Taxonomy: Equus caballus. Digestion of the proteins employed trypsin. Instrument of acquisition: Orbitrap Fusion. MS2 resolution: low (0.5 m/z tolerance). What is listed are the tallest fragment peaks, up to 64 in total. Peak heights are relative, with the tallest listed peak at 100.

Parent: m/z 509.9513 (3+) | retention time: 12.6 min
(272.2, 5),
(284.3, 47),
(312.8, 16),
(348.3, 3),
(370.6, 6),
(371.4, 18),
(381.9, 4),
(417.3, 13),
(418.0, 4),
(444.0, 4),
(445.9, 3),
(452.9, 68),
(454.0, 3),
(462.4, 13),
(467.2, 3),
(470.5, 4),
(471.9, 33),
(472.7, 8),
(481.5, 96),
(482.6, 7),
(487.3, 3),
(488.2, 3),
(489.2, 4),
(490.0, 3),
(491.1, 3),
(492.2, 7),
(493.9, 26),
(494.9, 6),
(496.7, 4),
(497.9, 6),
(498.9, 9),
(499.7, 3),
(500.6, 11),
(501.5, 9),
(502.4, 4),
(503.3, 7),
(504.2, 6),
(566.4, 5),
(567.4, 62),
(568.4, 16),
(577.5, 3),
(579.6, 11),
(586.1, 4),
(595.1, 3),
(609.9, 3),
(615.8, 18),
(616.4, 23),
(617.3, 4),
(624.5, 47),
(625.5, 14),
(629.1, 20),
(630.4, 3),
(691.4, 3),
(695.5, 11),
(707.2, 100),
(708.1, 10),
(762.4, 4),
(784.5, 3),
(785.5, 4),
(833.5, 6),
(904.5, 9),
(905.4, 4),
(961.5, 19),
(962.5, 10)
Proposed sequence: VAHPNTAAAAGPVVRP
Estimated confidence: very strong, 99%
Modifications: none
Intensity explained: 72%
Protein: Alpha-2-HS-glycoprotein (AHSG, A0A5F5Q0V8)
Position in protein: 338-353
Species: Equus caballus
Specificity: one end was not made by the enzyme
Residues the ladder does not order: V1-A7
Fragment annotation:
272.2	y2
284.3	y5^2
312.8	y6^2
348.3	y7^2
371.4	y3
381.9	b8^2
417.3	b9^2
452.9	b10^2
470.5	y4
471.9	b15^3
481.5	b11^2
567.4	y5
568.4	y5 isotope
579.6	b13^2
624.5	y6
625.5	y6 isotope
629.1	b14^2
691.4	b7
695.5	y7
707.2	b15^2
762.4	b8
833.5	b9
904.5	b10
905.4	b10 isotope
961.5	b11
962.5	b11 isotope